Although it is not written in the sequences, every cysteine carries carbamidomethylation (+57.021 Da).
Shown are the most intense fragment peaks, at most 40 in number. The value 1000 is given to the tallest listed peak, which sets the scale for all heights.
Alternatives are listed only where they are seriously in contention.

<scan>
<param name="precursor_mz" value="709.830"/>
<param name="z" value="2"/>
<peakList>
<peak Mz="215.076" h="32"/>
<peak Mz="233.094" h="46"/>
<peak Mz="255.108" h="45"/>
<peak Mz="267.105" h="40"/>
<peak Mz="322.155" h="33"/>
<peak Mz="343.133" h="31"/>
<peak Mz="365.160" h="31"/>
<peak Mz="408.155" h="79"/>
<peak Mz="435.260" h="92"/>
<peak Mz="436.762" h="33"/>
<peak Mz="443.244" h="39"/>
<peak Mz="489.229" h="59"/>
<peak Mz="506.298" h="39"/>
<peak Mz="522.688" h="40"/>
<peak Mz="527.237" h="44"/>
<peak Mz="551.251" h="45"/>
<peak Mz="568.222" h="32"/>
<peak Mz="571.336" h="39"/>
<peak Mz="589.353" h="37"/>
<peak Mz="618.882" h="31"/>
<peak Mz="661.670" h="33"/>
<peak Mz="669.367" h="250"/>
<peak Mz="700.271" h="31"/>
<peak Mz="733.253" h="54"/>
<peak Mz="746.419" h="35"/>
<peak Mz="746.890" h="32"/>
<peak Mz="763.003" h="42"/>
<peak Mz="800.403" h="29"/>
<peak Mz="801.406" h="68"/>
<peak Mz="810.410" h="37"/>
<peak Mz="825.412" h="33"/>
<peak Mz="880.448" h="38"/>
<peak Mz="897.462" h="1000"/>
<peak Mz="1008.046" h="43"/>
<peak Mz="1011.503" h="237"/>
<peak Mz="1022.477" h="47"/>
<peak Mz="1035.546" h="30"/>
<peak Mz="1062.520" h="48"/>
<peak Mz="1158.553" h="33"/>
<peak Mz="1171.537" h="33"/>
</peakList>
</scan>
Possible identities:
#1 EMFNPMYALFR [confident]
Modifications: none
Formula: C66H95N15O16S2
Monoisotopic mass: 1417.6523 Da
Bonds covered: 7 of 10
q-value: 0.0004
From protein: E3 ubiquitin-protein ligase HUWE1 (Huwe1, Q7TMY8)
Protein positions: 4075-4085
Protein's organism: Mus musculus
Precursor neutral mass: 1417.645 Da
Explained peaks:
435.260,y3 +LFR
506.298,y4 +A
669.367,y5 +Y
800.403,y6 +M
897.462,y7 +P
1011.503,y8 +N
1158.553,y9 +F
408.155,b3 +EMF
880.448,y7-NH3
733.253,b6-NH3
233.094,a2

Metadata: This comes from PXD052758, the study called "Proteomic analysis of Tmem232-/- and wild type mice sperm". The sample was prepared from Mus musculus. The sample: material: sperm from caudal epididymis; time: 8 weeks old; multiplexed genotypes: Tmem232 knockout and wild type. enzyme=trypsin. The instrument used was timsTOF Pro. Fragment peaks have been charge-reduced to 1+ wherever their charge could be determined.